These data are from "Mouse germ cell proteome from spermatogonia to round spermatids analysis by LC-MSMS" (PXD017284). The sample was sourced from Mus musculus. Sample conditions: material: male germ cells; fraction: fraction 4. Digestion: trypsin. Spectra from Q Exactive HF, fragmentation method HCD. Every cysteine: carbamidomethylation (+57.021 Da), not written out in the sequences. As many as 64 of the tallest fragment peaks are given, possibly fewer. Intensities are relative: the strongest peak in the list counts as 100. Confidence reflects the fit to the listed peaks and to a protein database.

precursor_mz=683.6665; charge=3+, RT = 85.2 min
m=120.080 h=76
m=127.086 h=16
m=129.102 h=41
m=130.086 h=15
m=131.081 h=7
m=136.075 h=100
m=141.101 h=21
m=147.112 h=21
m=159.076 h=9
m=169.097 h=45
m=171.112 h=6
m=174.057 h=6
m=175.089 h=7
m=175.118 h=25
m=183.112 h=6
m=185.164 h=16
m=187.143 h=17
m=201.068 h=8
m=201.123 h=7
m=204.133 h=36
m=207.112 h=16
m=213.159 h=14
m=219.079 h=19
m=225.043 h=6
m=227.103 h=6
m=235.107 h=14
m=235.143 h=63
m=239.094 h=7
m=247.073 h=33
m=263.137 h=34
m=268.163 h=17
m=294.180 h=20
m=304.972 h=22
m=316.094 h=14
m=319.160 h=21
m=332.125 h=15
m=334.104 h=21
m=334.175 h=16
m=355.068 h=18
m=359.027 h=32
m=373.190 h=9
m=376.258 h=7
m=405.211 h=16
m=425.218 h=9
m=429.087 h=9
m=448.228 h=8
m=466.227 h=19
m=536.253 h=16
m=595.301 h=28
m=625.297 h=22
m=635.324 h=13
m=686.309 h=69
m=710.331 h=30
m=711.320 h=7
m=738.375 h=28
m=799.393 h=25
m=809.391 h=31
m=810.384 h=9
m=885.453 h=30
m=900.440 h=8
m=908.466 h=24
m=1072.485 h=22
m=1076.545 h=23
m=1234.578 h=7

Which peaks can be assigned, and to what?
imm(F)	120.080
y1-H2O	129.102
y1-NH3	130.086
int. SA-CO	131.081
imm(Y)	136.075
y1	147.112
int. SA	159.076
int. VA	171.112
int. LS-H2O	183.112
int. VL-CO	185.164
int. LS	201.123
y2	204.133
int. VL	213.159
a2	235.143
b2	263.137
y3	319.160
b3	334.175
int. VAAM	373.190
b4	405.211
y4	466.227
b5	536.253
b6	635.324
y6	686.309
y7	799.393
y8	900.440
y10	1072.485

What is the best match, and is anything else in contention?
YVAAMVLSAAGDTLGYFN(deam)GK
ID confidence: confident, 99%